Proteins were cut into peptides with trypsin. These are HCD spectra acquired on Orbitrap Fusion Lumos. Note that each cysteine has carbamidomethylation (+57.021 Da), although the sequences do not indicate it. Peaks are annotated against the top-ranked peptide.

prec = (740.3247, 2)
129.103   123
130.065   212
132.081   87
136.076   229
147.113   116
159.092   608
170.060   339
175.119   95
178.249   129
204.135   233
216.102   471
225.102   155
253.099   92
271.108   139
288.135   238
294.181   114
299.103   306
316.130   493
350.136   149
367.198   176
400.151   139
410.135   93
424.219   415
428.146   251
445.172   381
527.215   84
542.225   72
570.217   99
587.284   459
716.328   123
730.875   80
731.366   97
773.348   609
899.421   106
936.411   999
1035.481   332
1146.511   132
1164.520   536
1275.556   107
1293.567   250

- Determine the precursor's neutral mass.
  1478.635 Da. Working: subtract the proton mass 1.00728 from the m/z, then multiply by 2.

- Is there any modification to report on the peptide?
  No.

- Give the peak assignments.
  147.113,y1 +K
204.135,y2 +G
367.198,y3 +Y
424.219,y4 +G
587.284,y5 +Y
716.328,y6 +E
773.348,y7 +G
936.411,y8 +Y
1035.481,y9 +V
1164.520,y10 +E
1293.567,y11 +E
316.130,b2 +WE
445.172,b3 +E
129.103,y1-H2O
1146.511,y10-H2O
1275.556,y11-H2O
288.135,a2
350.136,YGE internal
136.076,immonium Y
159.092,immonium W

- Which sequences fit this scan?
  WEEVYGEYGYGK, 0.99

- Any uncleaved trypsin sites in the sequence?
  There are none.